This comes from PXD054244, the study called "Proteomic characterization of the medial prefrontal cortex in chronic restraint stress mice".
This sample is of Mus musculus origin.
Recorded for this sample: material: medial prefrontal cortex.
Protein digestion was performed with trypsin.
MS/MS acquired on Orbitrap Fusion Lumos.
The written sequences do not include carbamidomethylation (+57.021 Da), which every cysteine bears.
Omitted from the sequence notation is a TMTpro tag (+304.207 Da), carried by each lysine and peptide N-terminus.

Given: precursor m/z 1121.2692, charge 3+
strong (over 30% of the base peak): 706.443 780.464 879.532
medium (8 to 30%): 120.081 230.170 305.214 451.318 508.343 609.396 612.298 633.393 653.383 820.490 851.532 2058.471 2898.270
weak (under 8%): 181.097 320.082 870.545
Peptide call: TNLFVPTVEANVETETYETVNPTGK [90%]
Monoisotopic mass: 3360.7586 Da; Mass error: +8.1 ppm; From protein: Protocadherin 17 (Pcdh17, Q5HZI5); Precursor neutral mass: 3360.786 Da
Peaks accounted for: {"y1": 451.318, "y2": 508.343, "y3": 609.396, "y4": 706.443, "y5": 820.490, "b3": 633.393, "b4": 780.464, "b5": 879.532, "a5": 851.532, "F immonium": 120.081, "tag ion": 305.214}